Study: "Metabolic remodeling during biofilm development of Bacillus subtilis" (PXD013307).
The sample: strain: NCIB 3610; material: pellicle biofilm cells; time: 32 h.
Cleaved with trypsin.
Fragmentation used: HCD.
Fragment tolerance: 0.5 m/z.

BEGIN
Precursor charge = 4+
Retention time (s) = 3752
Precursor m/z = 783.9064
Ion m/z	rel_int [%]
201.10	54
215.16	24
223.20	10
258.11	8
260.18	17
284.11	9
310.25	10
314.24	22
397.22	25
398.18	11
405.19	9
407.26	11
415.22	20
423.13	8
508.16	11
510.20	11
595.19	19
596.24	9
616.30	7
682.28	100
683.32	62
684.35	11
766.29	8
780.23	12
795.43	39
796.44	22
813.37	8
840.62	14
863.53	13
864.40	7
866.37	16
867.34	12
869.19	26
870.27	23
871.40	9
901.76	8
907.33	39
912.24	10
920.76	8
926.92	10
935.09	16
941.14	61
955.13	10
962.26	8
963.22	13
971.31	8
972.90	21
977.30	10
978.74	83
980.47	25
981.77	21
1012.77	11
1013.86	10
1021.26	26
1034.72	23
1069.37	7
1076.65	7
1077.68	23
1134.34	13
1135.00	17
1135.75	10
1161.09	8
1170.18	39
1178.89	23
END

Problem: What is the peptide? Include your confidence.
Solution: SLLTLSYSDEDKDRTESVLNAISSTFLK 99%

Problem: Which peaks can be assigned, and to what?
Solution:
m/z 201.10: b2+
m/z 260.18: y2+
m/z 314.24: b3+
m/z 397.22: b4-H2O+
m/z 407.26: y3+
m/z 415.22: b4+
m/z 508.16: y4+
m/z 595.19: y5+
m/z 596.24: y5+ M+1
m/z 682.28: y6+
m/z 795.43: y7+
m/z 796.44: y7+ M+1
m/z 866.37: y8+
m/z 955.13: y17++
m/z 980.47: y9+ or b9+
m/z 1012.77: y18++
m/z 1076.65: y10-NH3+
m/z 1135.00: y20++

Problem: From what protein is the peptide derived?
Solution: Teichuronic acid biosynthesis protein TuaF (tuaF, O32269), residues 102 to 129.

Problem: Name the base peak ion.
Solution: The annotation at m/z 682.28 is y6+, which stands for the last 6 residues (SSTFLK), charge 1+.

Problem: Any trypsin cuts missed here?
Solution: 2, namely after K12 and R14.

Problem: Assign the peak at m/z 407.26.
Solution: The ion at m/z 407.26 is y3+, corresponding to the last 3 residues (FLK), charge 1+.